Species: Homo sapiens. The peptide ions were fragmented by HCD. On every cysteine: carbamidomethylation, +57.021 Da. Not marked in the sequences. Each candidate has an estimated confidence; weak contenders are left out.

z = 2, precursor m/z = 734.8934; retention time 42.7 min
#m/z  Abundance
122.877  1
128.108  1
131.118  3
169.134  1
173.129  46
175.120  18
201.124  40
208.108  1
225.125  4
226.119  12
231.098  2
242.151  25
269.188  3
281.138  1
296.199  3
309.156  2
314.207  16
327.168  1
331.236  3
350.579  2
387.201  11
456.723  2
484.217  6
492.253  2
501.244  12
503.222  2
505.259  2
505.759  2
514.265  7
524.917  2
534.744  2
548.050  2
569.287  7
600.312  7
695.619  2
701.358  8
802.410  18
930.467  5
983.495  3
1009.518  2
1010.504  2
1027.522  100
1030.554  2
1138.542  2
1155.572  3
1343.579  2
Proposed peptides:
* SILQPQTTVNPDR	high
Formula: C62H105N19O22
Calculated monoisotopic mass: 1467.7682 Da
Precursor mass error: +2.8 ppm
Backbone bonds with an ion: 10 of 12
From protein: RNA-binding protein Nova-1 (NOVA1, P51513)
Species: Homo sapiens
Order not shown by the fragments: S1-I2, P11-D12
Ions assigned:
  173.129 a2
  175.120 y1
  201.124 b2
  226.119 int QP
  242.151 int LQ
  296.199 b3-H2O
  309.156 int PQT-H2O
  314.207 b3
  327.168 int PQT
  387.201 y3
  484.217 y4-NH3
  501.244 y4
  505.259 y9-H2O++
  505.759 y9-H2O++ 13C
  514.265 y9++
  569.287 y10-H2O++
  600.312 y5
  701.358 y6
  802.410 y7
  930.467 y8
  1009.518 y9-H2O
  1010.504 y9-NH3
  1027.522 y9
  1155.572 y10